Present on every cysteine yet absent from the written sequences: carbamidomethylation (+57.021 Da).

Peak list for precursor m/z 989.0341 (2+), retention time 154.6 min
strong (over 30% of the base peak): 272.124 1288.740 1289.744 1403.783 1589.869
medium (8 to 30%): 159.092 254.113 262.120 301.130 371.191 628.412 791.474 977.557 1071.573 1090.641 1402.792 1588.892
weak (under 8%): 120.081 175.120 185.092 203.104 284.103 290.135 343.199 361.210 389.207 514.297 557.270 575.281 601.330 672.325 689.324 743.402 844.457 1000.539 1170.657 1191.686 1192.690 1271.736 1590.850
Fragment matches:
159.09  W immonium
175.12  y1
185.09  b2-H2O
203.10  b2
272.12  b3-H2O
290.14  b3
301.13  int(WN)
361.21  a4
371.19  b4-H2O
389.21  b4
557.27  b5-H2O
575.28  b5
628.41  y5
689.32  b6
791.47  y6
844.46  y13^2
977.56  y7
1090.64  y8
1191.69  y9
1192.69  y9 M+1
1271.74  y10-NH3
1288.74  y10
1289.74  y10 M+1
1402.79  y11
1588.89  y12
Peptide: TTSVWNPTLWYNLLLR
Assignment confidence: 0.99
Mods: none | Formula: C94H141N23O24 | Precursor error: +0.8 ppm | Intensity explained: 72% | Cleavages seen: 11 of 15 | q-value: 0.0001 | Taxon: Saccharomyces cerevisiae | Neutral mass: 1976.054 Da

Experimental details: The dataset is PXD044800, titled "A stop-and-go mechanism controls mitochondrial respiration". Material from Saccharomyces cerevisiae was analysed. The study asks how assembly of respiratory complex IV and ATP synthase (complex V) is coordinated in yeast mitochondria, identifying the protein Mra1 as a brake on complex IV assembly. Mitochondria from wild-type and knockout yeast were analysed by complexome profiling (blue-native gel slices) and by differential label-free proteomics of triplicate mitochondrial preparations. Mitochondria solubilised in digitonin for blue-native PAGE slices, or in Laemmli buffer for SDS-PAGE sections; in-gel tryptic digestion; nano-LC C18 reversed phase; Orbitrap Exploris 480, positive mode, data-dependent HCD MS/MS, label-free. The sample: material: mitochondria. Enzyme: trypsin. Note that the instrument was Orbitrap Exploris 480.